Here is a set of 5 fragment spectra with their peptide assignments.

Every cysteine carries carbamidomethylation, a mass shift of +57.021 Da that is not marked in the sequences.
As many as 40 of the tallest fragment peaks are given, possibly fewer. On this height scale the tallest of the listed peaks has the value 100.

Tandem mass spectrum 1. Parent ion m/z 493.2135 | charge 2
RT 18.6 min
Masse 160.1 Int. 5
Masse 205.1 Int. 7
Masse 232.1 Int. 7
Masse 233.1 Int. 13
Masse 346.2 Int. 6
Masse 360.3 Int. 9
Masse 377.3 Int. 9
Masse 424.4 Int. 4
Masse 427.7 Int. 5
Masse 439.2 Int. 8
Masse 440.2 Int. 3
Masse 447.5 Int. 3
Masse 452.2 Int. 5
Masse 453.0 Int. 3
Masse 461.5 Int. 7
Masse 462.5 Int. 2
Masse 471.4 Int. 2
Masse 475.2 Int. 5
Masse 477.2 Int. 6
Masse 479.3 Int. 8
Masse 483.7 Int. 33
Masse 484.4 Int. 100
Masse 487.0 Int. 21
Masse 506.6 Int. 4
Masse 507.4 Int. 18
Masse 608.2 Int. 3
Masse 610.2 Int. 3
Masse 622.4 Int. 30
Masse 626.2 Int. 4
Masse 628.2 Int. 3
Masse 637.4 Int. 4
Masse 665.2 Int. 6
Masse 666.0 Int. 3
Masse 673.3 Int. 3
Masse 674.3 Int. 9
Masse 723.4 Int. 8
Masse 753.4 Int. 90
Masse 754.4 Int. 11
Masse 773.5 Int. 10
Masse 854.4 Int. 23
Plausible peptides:
1. MTMDFQGR - secure
Molecular formula: C40H64N12O13S2 | Calculated monoisotopic mass: 984.4157 Da | Bond coverage: 6 of 7 | Measured neutral mass: 984.412 Da
Peaks accounted for: 205.1 = a2+, 232.1 = y2+, 233.1 = b2+, 346.2 = b3-H2O+, 360.3 = y3+, 377.3 = y6++, 427.7 = y7++, 479.3 = b4+, 484.4 = parent-H2O++, 507.4 = y4+, 608.2 = b5-H2O+, 622.4 = y5+, 626.2 = b5+, 753.4 = y6+, 754.4 = b6+, 854.4 = y7+

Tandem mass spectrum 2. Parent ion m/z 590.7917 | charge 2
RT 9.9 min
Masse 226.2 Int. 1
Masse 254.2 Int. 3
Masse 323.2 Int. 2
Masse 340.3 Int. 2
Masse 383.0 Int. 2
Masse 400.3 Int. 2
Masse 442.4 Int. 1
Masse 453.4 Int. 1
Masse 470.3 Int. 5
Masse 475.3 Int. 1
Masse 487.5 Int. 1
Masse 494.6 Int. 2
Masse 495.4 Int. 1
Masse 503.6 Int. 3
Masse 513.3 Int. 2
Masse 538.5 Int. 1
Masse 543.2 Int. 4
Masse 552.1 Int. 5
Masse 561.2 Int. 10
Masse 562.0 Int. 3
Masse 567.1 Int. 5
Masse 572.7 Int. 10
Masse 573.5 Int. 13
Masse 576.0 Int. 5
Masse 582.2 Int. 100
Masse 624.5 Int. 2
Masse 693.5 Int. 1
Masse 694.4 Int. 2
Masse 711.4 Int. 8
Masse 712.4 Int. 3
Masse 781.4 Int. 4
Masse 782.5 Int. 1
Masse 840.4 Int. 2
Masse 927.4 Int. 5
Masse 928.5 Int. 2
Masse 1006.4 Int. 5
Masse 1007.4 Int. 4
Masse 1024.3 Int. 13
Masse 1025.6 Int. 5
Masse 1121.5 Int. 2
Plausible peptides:
1. RPSESHSPQR - secure
Molecular formula: C47H77N19O17 | Calculated monoisotopic mass: 1179.5745 Da | Bond coverage: 4 of 9 | Measured neutral mass: 1179.569 Da
Peaks accounted for: 226.2 = a2+, 254.2 = b2+, 323.2 = b3-H2O+, 400.3 = y3+, 582.2 = parent-H2O++, 711.4 = y6+, 712.4 = y6+ isotope, 781.4 = b7+, 782.5 = b7+ isotope, 927.4 = y8+, 928.5 = y8+ isotope, 1024.3 = y9+

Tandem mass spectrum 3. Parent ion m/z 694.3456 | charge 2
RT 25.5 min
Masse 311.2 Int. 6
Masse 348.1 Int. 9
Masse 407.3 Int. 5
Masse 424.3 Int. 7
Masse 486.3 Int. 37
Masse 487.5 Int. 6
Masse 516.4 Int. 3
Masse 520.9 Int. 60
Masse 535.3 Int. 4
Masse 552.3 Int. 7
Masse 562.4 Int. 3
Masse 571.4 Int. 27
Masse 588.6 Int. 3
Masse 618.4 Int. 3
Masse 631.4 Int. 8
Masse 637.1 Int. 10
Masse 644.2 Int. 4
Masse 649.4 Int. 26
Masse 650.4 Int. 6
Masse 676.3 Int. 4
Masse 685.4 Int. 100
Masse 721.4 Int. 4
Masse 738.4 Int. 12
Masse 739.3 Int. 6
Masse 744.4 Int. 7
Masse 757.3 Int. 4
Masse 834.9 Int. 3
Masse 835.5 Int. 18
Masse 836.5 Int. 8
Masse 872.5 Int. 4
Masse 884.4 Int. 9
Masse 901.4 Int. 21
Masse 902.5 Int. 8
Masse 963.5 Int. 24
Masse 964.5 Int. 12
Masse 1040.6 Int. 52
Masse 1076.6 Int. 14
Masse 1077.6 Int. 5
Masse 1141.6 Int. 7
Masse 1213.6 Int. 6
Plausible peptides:
1. DMTPAQIDDILR - secure
Molecular formula: C58H98N16O21S | Calculated monoisotopic mass: 1386.6813 Da | Bond coverage: 7 of 11 | Measured neutral mass: 1386.677 Da
Peaks accounted for: 348.1 = b3+, 516.4 = y4+, 520.9 = y9++, 562.4 = y10-H2O++, 571.4 = y10++, 631.4 = y5+, 637.1 = y11++, 644.2 = b6+, 685.4 = parent-H2O++, 744.4 = y6+, 757.3 = b7+, 1040.6 = y9+, 1141.6 = y10+, 1213.6 = b11+

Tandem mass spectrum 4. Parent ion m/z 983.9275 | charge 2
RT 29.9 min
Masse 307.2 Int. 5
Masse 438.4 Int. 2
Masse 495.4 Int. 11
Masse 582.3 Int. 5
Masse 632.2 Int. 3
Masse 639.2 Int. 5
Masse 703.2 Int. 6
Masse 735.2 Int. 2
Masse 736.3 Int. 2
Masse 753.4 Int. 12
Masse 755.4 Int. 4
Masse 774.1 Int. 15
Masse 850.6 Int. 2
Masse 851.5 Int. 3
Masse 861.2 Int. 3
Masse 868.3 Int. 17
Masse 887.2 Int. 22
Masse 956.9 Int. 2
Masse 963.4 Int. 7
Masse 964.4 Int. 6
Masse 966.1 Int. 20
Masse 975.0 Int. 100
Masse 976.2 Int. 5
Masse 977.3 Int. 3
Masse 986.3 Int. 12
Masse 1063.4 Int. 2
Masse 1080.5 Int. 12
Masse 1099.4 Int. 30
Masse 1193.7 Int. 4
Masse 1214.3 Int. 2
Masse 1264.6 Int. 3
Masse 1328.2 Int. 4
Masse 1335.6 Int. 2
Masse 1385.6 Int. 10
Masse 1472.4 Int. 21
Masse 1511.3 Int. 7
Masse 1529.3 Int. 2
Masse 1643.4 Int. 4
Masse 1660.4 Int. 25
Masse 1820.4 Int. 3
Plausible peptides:
1. [+42.0106]-MDDEVAALVIDNGSGMCK - secure
Molecular formula: C79H131N21O31S3 | Calculated monoisotopic mass: 1965.8482 Da | Bond coverage: 12 of 17 | Measured neutral mass: 1965.840 Da
Peaks accounted for: 307.2 = y2+, 438.4 = y3+, 495.4 = y4+, 582.3 = y5+, 632.2 = b5+, 639.2 = y6+, 703.2 = b6+, 735.2 = y7-H2O+, 753.4 = y7+, 774.1 = b7+, 868.3 = y8+, 887.2 = b8+, 963.4 = y9-H2O+, 975.0 = parent-H2O++, 986.3 = b9+, 1063.4 = y10-NH3+, 1080.5 = y10+, 1099.4 = b10+, 1193.7 = y11+, 1264.6 = y12+, 1335.6 = y13+, 1385.6 = b13+, 1472.4 = b14+, 1660.4 = b16+

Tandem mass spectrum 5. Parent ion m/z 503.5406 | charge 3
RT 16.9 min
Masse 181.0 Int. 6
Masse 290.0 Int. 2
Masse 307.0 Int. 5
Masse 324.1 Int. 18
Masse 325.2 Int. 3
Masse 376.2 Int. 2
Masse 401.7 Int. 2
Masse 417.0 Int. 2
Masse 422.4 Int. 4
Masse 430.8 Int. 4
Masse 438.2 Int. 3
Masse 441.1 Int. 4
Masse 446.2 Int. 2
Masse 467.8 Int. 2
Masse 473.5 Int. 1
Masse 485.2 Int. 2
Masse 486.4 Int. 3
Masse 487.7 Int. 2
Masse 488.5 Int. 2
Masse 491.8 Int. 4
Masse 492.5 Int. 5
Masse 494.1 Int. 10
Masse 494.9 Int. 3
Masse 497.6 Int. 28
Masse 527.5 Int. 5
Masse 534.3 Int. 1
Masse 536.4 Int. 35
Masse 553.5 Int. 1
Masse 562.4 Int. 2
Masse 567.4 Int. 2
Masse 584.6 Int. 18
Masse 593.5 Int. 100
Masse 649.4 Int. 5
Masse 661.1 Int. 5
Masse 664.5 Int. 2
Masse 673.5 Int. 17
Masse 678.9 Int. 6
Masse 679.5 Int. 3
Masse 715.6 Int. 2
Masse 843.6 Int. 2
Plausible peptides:
1. YCNPMGHSWSNR - secure
Molecular formula: C63H89N21O19S2 | Calculated monoisotopic mass: 1507.6085 Da | Bond coverage: 6 of 11 | Measured neutral mass: 1507.600 Da
Peaks accounted for: 324.1 = b2+, 376.2 = y3+, 430.8 = b7++, 438.2 = b3+, 487.7 = y8++, 497.6 = parent-H2O+++, 536.4 = y9++, 584.6 = y10-H2O++ or y10-NH3++, 593.5 = y10++, 649.4 = y5+, 673.5 = y11++

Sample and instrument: The sample is from Doryteuthis pealeii. The study asks which proteins underlie pigmentary and structural coloration in squid chromatophore organs. Chromatophores were hand-sorted by color (yellow, red, brown), and their proteins were separated by SDS-PAGE, digested in gel and identified by LC-MS/MS against a chromatophore transcriptome. Granule, pigment and de-pigmented granule samples were also analysed. Digestion was done with trypsin. Spectra were acquired by CID fragmentation; the instrument was LTQ Orbitrap. Low-resolution MS/MS; allow 0.5 m/z on fragment masses.